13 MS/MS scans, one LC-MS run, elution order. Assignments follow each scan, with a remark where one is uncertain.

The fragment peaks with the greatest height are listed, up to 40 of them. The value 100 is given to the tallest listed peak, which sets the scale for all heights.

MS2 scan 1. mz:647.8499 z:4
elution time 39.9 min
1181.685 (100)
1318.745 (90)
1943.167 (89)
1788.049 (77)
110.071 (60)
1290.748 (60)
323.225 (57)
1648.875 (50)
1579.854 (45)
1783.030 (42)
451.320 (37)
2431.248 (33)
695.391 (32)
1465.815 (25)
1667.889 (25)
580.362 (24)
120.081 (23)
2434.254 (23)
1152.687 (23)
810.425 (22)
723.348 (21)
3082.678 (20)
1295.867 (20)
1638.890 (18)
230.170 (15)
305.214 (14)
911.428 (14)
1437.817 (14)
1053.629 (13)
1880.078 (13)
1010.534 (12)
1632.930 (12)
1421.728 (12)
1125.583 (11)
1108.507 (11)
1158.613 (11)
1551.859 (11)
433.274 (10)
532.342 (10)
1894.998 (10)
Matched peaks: no ion series assigned
Peptide call: no peptide assigned

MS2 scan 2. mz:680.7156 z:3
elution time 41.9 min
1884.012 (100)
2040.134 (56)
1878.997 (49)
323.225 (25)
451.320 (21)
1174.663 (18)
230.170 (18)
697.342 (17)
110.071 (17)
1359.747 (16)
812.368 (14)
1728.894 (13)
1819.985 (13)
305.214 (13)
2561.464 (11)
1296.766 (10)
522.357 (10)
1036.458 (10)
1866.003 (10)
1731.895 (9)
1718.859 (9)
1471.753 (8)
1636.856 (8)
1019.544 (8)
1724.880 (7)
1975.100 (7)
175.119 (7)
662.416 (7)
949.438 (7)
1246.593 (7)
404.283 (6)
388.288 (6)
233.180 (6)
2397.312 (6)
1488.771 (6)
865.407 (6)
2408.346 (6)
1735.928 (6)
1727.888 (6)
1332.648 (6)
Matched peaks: no ion series assigned
Peptide call: none found

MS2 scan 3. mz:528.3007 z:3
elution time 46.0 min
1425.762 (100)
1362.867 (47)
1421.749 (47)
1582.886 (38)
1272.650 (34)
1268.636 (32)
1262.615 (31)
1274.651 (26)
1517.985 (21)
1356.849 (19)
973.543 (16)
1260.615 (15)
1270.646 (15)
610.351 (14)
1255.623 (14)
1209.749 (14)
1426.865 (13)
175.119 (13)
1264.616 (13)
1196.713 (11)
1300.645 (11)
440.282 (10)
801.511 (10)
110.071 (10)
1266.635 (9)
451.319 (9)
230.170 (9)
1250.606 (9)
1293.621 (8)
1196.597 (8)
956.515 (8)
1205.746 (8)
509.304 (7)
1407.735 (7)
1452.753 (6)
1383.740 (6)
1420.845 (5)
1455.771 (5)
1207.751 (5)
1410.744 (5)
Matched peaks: no ion series assigned
Peptide call: no peptide assigned

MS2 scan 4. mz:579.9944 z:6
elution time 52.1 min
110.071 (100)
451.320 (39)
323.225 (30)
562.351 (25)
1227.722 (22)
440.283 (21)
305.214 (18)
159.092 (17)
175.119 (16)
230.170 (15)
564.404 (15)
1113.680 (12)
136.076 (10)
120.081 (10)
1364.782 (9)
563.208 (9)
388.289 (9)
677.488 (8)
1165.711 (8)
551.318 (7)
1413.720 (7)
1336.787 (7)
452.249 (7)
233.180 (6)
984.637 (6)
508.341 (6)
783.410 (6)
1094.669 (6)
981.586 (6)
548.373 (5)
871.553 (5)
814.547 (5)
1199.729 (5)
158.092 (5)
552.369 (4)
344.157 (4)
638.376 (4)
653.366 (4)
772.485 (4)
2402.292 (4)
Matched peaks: no ion series assigned
Peptide call: no confident match

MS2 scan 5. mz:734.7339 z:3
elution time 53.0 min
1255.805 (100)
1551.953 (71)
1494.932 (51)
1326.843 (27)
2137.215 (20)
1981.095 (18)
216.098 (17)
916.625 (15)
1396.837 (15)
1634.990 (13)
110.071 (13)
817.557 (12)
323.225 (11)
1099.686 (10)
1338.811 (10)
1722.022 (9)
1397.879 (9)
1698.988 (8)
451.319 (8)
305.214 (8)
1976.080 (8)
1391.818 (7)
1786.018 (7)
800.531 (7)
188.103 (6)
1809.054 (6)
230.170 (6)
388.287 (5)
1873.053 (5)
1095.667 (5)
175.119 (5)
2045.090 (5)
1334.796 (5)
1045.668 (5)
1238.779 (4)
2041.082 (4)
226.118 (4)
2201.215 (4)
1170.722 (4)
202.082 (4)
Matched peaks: no ion series assigned
Peptide call: no confident match

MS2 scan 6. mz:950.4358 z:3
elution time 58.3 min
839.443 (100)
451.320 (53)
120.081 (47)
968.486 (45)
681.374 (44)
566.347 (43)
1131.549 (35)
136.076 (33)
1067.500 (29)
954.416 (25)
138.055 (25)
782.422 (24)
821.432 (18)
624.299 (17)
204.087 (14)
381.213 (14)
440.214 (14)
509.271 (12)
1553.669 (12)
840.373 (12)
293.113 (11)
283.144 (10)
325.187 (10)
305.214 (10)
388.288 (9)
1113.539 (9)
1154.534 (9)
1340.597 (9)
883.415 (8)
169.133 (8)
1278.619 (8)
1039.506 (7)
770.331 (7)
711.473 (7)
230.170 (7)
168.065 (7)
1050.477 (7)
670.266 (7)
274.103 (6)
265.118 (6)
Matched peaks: no ion series assigned
Peptide call: no reliable match

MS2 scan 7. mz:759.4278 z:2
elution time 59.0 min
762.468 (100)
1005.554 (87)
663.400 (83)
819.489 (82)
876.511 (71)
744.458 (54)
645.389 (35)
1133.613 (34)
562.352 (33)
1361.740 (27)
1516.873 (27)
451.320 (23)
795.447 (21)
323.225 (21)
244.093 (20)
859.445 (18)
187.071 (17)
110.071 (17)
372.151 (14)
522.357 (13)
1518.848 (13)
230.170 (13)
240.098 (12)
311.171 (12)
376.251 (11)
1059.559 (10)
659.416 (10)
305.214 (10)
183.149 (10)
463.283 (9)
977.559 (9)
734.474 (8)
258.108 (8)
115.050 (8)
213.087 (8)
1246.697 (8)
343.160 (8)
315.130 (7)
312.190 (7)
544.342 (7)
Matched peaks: no ion series assigned
Peptide call: not identified

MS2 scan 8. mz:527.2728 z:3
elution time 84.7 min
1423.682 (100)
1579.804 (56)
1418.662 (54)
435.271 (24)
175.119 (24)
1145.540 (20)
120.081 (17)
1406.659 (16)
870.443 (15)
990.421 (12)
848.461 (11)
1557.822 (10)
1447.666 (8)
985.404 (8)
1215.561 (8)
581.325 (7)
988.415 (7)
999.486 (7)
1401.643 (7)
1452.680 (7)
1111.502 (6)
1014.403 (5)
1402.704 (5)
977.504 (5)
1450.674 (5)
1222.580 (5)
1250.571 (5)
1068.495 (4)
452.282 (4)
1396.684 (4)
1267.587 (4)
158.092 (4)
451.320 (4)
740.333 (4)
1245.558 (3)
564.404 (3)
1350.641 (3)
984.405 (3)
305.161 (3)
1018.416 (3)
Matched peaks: no ion series assigned
Peptide call: unidentified

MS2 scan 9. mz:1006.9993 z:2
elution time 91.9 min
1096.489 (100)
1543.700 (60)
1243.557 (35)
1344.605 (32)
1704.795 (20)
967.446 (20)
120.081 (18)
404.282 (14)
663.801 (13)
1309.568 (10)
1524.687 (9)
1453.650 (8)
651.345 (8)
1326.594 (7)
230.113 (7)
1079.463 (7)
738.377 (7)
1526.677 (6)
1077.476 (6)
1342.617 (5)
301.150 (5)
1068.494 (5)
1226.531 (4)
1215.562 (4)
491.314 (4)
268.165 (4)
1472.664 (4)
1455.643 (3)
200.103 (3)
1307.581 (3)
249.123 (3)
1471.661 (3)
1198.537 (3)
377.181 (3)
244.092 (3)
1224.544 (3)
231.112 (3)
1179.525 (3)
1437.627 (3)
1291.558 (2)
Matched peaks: no ion series assigned
Peptide call: no confident match

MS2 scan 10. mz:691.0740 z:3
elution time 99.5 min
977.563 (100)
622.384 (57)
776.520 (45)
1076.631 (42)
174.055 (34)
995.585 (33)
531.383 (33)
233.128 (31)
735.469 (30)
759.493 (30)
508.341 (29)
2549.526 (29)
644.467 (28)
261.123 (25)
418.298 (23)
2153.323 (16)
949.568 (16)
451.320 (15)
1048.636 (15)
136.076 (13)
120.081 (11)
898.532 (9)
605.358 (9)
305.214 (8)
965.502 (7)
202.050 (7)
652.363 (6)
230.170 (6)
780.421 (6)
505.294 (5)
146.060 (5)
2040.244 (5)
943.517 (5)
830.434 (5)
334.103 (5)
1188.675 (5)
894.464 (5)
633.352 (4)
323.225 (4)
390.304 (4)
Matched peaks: no ion series assigned
Peptide call: none found

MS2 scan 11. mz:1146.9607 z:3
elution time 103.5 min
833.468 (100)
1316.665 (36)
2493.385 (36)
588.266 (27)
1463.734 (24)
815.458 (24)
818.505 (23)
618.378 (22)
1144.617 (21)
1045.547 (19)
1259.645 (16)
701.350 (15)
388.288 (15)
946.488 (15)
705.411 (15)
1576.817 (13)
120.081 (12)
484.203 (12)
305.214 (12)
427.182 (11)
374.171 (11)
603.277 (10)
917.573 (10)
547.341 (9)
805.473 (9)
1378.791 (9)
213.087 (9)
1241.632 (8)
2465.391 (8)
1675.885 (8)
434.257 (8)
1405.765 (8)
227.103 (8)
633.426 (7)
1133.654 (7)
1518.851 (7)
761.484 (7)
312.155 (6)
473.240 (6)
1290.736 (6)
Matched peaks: no ion series assigned
Peptide call: not identified

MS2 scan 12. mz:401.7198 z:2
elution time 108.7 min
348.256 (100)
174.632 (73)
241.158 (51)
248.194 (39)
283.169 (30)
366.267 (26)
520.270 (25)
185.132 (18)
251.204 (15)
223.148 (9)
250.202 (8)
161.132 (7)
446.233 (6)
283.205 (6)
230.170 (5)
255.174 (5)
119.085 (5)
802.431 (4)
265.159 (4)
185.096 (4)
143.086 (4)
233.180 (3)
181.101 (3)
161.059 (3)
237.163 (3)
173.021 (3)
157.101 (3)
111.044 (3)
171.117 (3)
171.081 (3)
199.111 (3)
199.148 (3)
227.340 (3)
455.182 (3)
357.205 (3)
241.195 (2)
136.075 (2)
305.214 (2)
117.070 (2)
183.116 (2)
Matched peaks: no ion series assigned
Peptide call: none found

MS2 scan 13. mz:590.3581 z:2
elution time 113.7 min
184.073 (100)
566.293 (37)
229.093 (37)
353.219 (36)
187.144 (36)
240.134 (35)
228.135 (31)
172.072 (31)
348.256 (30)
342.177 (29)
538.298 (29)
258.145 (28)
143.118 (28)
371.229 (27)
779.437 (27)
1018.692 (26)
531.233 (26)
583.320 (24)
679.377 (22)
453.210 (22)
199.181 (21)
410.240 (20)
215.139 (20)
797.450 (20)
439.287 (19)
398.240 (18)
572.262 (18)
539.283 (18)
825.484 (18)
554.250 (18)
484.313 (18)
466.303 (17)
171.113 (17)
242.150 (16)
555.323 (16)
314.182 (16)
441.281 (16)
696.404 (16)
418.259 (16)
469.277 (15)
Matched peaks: no ion series assigned
Peptide call: unidentified

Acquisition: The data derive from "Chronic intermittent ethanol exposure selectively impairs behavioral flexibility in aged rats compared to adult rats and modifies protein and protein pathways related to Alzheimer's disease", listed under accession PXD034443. Taxonomy: Rattus norvegicus. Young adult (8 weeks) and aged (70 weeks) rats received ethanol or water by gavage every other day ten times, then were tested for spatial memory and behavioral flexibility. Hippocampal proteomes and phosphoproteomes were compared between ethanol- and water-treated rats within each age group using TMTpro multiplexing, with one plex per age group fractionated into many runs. Experimental condition: material: hippocampus; time: young adult (8 weeks old at start); tmt mix: ethanol gavage and water gavage rats; fraction: 24. Proteolysis was carried out with trypsin. Acquisition instrument: Q Exactive HF.